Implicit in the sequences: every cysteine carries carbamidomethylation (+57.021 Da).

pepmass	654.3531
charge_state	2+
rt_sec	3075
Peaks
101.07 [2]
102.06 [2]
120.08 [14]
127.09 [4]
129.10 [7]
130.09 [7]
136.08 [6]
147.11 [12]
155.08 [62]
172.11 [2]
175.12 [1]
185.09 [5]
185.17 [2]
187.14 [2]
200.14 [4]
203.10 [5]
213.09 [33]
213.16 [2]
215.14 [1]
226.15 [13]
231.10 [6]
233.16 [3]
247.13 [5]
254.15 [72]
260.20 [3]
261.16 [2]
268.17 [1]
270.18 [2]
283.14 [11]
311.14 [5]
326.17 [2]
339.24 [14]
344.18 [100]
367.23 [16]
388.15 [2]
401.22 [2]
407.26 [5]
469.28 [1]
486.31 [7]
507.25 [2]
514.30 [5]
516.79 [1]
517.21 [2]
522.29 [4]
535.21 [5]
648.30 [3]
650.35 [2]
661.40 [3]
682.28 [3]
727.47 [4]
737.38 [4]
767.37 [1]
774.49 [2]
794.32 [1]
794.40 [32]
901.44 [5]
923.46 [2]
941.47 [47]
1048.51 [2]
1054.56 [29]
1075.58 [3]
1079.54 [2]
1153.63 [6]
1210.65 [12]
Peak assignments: 147.11 = y1 +K, 260.20 = y2 +I, 407.26 = y3 +F, 522.29 = y4 +D, 650.35 = y5 +Q, 737.38 = y6 +S, 794.40 = y7 +G, 941.47 = y8 +F, 1054.56 = y9 +L, 1153.63 = y10 +V, 1210.65 = y11 +G, 155.08 = b2 +PG, 254.15 = b3 +V, 367.23 = b4 +L, 514.30 = b5 +F, 901.44 = b9, 1048.51 = b10 +F, 129.10 = y1-H2O, 130.09 = y1-NH3, 923.46 = y8-H2O, 127.09 = a2, 226.15 = a3, 339.24 = a4, 486.31 = a5, 185.17 = int. VL-CO, 213.16 = int. VL, 233.16 = int. LF-CO, 261.16 = int. LF, 270.18 = int. GVL, 388.15 = int. GSQD, 101.07 = Imm-Q, 120.08 = Imm-F
Plausible peptides:
1) PGVLFGSQDFIK 99%
Formula: C62H94N14O17 | Mass error: -0.4 ppm | Share of listed intensity explained: 64% | Backbone bonds with an ion: 11 of 11 | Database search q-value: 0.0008 | From protein: Uroporphyrinogen decarboxylase (hemE, P54224) | Protein's organism: Synechocystis sp. | Stretches of unproven order: none

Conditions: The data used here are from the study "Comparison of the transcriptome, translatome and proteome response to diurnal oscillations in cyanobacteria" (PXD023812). The sample analysed here came from Synechocystis sp. PCC 6803 substr. GT-I. The sample: strain: PCC 6803 substrain GT-I; material: cells; medium: BG-11; setting: turbidostat photobioreactor, artificial day-night light regime, 7% CO2. The protein sample was treated with trypsin for digestion. Fragmentation by HCD; spectra measured on Q Exactive HF.